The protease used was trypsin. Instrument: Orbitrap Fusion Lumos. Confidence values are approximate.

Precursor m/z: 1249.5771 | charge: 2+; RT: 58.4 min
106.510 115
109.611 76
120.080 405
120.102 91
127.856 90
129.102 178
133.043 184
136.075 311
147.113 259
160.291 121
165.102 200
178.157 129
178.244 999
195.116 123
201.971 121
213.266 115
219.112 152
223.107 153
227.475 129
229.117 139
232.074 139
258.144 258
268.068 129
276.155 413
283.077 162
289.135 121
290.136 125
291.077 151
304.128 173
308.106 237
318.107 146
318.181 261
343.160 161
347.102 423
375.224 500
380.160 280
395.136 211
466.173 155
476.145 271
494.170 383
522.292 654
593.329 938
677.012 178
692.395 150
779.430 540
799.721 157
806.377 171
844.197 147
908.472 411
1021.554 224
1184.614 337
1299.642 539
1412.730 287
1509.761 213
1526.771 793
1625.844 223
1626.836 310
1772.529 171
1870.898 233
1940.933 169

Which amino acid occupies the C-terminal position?
Lysine (K)

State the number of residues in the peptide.
Residues: 21.

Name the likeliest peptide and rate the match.
YSFC[+57.0215]ADEVNLDYLESVAFVEK - secure

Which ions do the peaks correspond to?
120.080 -> Imm-F, 129.102 -> y1-18, 133.043 -> Imm-C(cam), 136.075 -> Imm-Y, 147.113 -> y1, 219.112 -> int(AF), 223.107 -> a2, 229.117 -> int(EV), 232.074 -> int(C[+57.0215]A), 258.144 -> y2-18, 276.155 -> y2, 308.106 -> int(FC[+57.0215]), 318.181 -> int(VAF), 343.160 -> int(EVN), 347.102 -> int(C[+57.0215]AD), 375.224 -> y3, 380.160 -> b3-18, 395.136 -> int(SFC[+57.0215]), 466.173 -> int(SFC[+57.0215]A), 476.145 -> int(C[+57.0215]ADE), 494.170 -> int(FC[+57.0215]AD), 522.292 -> y4, 593.329 -> y5, 692.395 -> y6, 779.430 -> y7, 908.472 -> y8, 1021.554 -> y9, 1184.614 -> y10, 1299.642 -> y11, 1412.730 -> y12, 1509.761 -> y13-17, 1526.771 -> y13, 1625.844 -> y14, 1626.836 -> y14 13C, 1940.933 -> y17

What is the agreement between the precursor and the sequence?
The theoretical value, m/z 1249.5752, yields a relative error of +1.5 ppm.

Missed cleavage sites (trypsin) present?
Missed cleavages: none.